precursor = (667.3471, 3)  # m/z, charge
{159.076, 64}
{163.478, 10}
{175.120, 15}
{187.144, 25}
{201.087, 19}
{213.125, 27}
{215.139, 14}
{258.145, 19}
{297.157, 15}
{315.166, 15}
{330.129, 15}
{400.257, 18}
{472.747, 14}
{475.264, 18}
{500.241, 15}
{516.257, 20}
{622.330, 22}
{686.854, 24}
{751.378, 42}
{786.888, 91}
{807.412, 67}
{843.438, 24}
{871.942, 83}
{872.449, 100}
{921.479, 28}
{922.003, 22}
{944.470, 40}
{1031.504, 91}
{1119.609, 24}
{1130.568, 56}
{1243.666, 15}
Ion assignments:
y1: 175.120
y5: 475.264
y8: 807.412
y9: 944.470
y9^2: 472.747
y10: 1031.504
y10^2: 516.257
y11: 1130.568
y12: 1243.666
y12^2: 622.330
y13^2: 686.854
y14^2: 751.378
y15^2: 786.888
y16^2: 843.438
y17^2: 871.942
y18^2: 921.479
b2: 159.076
b3: 258.145
b4: 315.166
b4-H2O: 297.157
int(AE): 201.087
int(AEE): 330.129
y17^2 M+1: 872.449
Peptide candidates:
  SAVGLAEEIVSHGFQASAAR (0.99)
Modifications: none
Calculated monoisotopic mass: 1999.0123 Da
Share of listed intensity explained: 85%
Bond coverage: 13 of 19
Protein match: Cytosolic-abundant heat soluble protein 1 (CAHS1, J7M799)
Observed mass: 1999.019 Da
Termini: one end was not made by the enzyme

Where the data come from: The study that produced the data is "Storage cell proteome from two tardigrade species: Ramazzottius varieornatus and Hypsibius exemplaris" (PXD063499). Species listed for the study: Ramazzottius varieornatus and Hypsibius exemplaris. Digestion: trypsin. Acquisition details: instrument Orbitrap Exploris 480, fragmentation HCD.